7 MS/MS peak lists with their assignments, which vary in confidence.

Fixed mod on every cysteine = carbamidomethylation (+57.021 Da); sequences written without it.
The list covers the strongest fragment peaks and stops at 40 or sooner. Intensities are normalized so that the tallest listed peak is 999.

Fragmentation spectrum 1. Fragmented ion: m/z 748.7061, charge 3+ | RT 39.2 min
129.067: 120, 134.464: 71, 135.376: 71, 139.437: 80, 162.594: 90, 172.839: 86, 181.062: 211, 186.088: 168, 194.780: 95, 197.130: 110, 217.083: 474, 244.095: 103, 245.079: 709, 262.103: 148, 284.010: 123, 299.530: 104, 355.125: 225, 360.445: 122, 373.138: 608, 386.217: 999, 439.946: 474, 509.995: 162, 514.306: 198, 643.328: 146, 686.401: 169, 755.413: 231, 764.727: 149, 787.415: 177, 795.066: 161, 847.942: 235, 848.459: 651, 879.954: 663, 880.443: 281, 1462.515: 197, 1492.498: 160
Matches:
* DEQIGQLQELM(ox)QEATKPNR | 90%
Molecular formula: C92H154N28O35S
Marked peaks:
mz,ion
386.217,y3
686.401,y6
787.415,y13++
879.954,y15++
245.079,b2
373.138,b3
755.413,y13-CH4SO++
355.125,b3-H2O
217.083,a2
186.088,int GQ

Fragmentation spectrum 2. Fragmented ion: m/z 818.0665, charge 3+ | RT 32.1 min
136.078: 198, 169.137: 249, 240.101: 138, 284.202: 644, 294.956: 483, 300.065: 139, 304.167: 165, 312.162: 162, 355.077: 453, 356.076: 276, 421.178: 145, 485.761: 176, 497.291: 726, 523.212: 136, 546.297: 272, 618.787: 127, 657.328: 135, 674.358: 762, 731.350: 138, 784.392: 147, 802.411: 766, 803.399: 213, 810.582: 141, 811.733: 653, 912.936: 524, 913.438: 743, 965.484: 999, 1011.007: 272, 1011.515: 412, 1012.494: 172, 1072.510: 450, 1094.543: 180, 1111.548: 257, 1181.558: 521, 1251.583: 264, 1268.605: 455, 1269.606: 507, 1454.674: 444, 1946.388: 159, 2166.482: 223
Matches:
* SKRQTSGGPVDASSEYQQELER | 90%
Molecular formula: C100H162N32O40
Marked peaks:
mz,ion
304.167,y2
546.297,y4
674.358,y5
802.411,y6
965.484,y7
1181.558,y9
1268.605,y10
1454.674,y12
657.328,y5-NH3
312.162,int PVD
421.178,int EYQ
136.078,immonium Y
1269.606,y10 iso1

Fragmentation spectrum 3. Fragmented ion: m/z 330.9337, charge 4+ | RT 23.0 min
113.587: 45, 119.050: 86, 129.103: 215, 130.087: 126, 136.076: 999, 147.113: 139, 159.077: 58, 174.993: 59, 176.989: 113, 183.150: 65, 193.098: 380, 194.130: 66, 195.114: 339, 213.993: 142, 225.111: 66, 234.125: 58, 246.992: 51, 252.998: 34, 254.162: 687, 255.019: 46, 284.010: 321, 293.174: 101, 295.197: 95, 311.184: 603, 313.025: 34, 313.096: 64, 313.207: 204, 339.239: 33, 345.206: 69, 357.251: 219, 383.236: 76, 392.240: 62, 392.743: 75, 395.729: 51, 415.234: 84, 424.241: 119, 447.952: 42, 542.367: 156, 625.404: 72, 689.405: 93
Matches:
* RPGYGTM(ox)GKPIK | 99%
Molecular formula: C58H97N17O16S
Marked peaks:
mz,ion
147.113,y1
357.251,y3
542.367,y5
689.405,y6
345.206,y6++
395.729,y7++
424.241,y8++
254.162,b2
311.184,b3
129.103,y1-H2O
130.087,y1-NH3
339.239,y3-H2O
625.404,y6-CH4SO
313.207,y6-CH4SO++
392.240,y8-CH4SO++
415.234,y8-H2O++
293.174,b3-H2O
159.077,int GT
136.076,immonium Y

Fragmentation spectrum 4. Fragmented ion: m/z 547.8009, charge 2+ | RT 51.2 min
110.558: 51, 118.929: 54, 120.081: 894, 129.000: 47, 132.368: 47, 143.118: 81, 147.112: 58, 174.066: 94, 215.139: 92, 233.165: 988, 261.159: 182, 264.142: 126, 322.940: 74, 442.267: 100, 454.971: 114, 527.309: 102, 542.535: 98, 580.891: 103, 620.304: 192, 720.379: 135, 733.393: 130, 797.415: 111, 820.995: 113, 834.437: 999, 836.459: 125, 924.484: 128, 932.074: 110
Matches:
* FLTINIMN(deam)K | 90%
* FLTIN(deam)IMNK | 10%
The site of the modification is ambiguous.
Molecular formula: C50H83N11O14S
Marked peaks, taking the likeliest candidate:
mz,ion
147.112,y1
620.304,y5
733.393,y6
834.437,y7
261.159,b2
233.165,a2
215.139,int LT
442.267,int LTIN
120.081,immonium F

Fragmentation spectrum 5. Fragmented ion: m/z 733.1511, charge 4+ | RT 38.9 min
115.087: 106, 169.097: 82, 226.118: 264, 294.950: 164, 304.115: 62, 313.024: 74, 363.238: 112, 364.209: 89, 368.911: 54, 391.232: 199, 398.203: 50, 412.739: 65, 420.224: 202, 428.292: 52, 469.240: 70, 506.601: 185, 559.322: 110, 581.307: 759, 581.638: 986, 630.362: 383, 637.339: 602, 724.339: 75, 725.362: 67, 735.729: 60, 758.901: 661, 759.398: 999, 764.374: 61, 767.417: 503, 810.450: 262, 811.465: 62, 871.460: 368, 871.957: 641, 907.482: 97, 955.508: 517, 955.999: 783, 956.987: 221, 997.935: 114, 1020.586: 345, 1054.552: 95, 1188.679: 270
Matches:
* PLPPPQPPPVPAPQPQQSPAPRPQSPAR | 60%
Marked peaks:
mz,ion
811.465,y7
758.901,y14++
871.460,y16++
581.307,y16+++
955.508,y18++
637.339,y18+++
767.417,y22+++
630.362,b6
1020.586,b10
1188.679,b12
169.097,int PA
226.118,int PQ
391.232,int PPPV
420.224,int PPPQ
559.322,int PPPVPA
581.638,y16+++ iso1
759.398,y14++ iso1
871.957,y16++ iso1

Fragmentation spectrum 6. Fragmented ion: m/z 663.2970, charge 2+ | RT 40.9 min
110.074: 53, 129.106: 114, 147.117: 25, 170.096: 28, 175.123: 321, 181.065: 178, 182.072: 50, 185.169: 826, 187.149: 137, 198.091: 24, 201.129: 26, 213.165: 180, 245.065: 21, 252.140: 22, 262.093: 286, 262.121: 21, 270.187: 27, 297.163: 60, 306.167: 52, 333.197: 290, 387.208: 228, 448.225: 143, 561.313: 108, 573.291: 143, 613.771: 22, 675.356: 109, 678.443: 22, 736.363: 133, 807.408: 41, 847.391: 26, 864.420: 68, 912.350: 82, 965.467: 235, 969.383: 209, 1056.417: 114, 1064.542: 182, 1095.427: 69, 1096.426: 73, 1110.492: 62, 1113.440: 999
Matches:
* NM(ox)VTQYWPDR | 60%
* IGGCM(ox)DDKNATK | 15%
Different peptides fit this precursor.
Marked peaks, taking the likeliest candidate: no ion series assigned

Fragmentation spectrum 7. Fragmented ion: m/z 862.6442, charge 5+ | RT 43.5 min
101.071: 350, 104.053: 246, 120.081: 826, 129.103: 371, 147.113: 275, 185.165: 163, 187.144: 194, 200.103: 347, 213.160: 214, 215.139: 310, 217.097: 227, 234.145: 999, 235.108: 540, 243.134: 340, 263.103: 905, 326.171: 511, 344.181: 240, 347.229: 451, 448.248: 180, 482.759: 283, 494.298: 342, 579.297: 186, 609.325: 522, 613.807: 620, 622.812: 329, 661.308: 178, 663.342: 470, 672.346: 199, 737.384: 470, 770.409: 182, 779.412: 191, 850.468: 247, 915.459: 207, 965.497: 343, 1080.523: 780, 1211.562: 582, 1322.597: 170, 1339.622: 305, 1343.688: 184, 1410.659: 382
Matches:
* FDPAKLDQIESVITATSANTQLVLETLAQMDDLQDFLSK | 90%
Molecular formula: C189H306N46O66S
Marked peaks:
mz,ion
147.113,y1
234.145,y2
347.229,y3
494.298,y4
609.325,y5
737.384,y6
850.468,y7
965.497,y8
1080.523,y9
1211.562,y10
1339.622,y11
1410.659,y12
263.103,b2
915.459,b8
579.297,b10++
622.812,b11++
1343.688,b12
672.346,b12++
779.412,b14++
129.103,y1-H2O
1322.597,y11-NH3
661.308,y11-H2O++
613.807,b11-H2O++
663.342,b12-H2O++
770.409,b14-H2O++
235.108,a2
185.165,int VI-CO
187.144,int IT-CO
200.103,int AQ
213.160,int VI
215.139,int IT
243.134,int IE
326.171,int LET-H2O
344.181,int LET
101.071,immonium Q
104.053,immonium M
120.081,immonium F

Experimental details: Biological source: Homo sapiens. Proteolysis was carried out with trypsin. Spectra were acquired by HCD fragmentation.